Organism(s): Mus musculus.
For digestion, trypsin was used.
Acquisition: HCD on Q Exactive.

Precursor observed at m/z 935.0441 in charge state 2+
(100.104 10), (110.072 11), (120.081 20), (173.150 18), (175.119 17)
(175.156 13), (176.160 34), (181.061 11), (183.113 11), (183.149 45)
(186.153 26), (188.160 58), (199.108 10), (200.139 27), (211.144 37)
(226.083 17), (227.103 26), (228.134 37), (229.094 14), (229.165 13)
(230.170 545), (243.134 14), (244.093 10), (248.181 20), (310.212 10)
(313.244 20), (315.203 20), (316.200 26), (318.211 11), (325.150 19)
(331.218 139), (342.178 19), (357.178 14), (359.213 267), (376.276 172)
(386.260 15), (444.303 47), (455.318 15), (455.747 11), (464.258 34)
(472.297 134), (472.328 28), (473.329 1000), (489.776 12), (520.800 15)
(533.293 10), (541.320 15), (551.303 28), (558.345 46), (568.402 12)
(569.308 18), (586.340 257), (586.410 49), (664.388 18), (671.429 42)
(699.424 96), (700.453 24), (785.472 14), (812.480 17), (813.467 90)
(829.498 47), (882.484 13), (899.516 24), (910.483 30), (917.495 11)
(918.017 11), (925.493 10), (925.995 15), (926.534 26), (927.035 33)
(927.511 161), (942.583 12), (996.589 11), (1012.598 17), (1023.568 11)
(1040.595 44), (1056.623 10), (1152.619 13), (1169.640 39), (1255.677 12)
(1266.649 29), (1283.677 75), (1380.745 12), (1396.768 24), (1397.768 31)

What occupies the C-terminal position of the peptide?
Lysine, K.

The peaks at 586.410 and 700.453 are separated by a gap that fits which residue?
Delta = 114.043; match: asparagine (N) (residue mass 114.043).

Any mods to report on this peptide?
Yes (a TMT 6/10/11-plex tag on the N-terminus and a TMT 6/10/11-plex tag on K12).

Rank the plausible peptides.
(+229.16)-ELNLNNIENIPK(+229.16)
Probability correct: 0.99

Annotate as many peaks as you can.
473.329 is y2, 230.170 is tag ion, 359.213 is b1, 586.340 is b3, 376.276 is y1, 927.511 is b6, 331.218 is a1, 472.297 is b2, 699.424 is b4, 813.467 is b5, 1283.677 is b9, 586.410 is y3, 829.498 is y5, 444.303 is a2, 558.345 is a3, 183.149 is internal IP-CO, 1040.595 is b7, 671.429 is a4, 1169.640 is b8, 211.144 is internal IP, 228.134 is internal LN, 927.035 is prec-NH3++ isotope, 1397.768 is b10 isotope, 910.483 is b6-NH3, 1266.649 is b9-NH3, 200.139 is internal LN-CO, 926.534 is prec-NH3++, 899.516 is a6, 700.453 is y4, 1396.768 is b10, 342.178 is internal NLN, 569.308 is b3-NH3, 226.083 is internal EN-H2O, 1012.598 is a7, 455.318 is y2-H2O, 243.134 is internal IE, 229.094 is internal NN, 357.178 is internal NIE, 785.472 is a5, 1152.619 is b8-NH3, 942.583 is y6, 1255.677 is a9, 568.402 is y3-H2O, 1023.568 is b7-NH3, 244.093 is internal EN, 1056.623 is y7